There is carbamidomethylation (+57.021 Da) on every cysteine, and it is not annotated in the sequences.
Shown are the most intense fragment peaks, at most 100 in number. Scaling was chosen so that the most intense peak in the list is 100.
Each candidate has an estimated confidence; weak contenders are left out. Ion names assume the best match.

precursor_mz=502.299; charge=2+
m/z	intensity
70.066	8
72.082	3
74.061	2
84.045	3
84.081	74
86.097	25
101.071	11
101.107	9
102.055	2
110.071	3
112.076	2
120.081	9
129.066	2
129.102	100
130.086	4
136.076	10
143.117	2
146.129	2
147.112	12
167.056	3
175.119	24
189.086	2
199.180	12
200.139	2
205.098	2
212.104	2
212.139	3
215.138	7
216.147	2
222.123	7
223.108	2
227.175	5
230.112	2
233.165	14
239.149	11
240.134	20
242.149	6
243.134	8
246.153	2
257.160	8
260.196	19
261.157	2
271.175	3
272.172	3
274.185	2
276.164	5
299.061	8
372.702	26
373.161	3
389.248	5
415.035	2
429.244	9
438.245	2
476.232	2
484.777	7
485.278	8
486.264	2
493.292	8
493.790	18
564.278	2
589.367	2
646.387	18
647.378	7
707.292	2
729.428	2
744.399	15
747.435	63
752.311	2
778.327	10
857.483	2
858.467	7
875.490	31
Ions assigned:
mz,ion
175.12,y1
276.16,y2
389.25,y3
589.37,y5
646.39,y6
747.44,y7
875.49,y8
438.25,y8²⁺
257.16,b2
729.43,y7-H2O
857.48,y8-H2O
858.47,y8-NH3
429.24,y8-H2O²⁺
239.15,b2-H2O
240.13,b2-NH3
101.11,a1
493.29,precursor-H2O²⁺
493.79,precursor-NH3²⁺
74.06,imm. T
84.05,imm. Q-NH3
84.08,imm. K-NH3
86.10,imm. L/I
101.07,imm. Q
Proposed sequence: KQTGSLLTR (near certain, 99%)
Molecular formula: C42H78N14O14
Calculated mass: 1002.5822 Da
Explained intensity: 50%

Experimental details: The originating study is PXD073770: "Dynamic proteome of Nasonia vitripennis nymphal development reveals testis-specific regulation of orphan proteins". Organism of origin: Nasonia vitripennis. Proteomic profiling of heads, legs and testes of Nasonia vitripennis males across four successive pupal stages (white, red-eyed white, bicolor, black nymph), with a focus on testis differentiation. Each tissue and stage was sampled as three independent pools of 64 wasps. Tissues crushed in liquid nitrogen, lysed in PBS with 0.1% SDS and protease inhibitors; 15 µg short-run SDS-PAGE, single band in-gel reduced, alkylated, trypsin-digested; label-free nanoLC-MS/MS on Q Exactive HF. Cleavage enzyme: trypsin. Mass spectrometer: Q Exactive HF.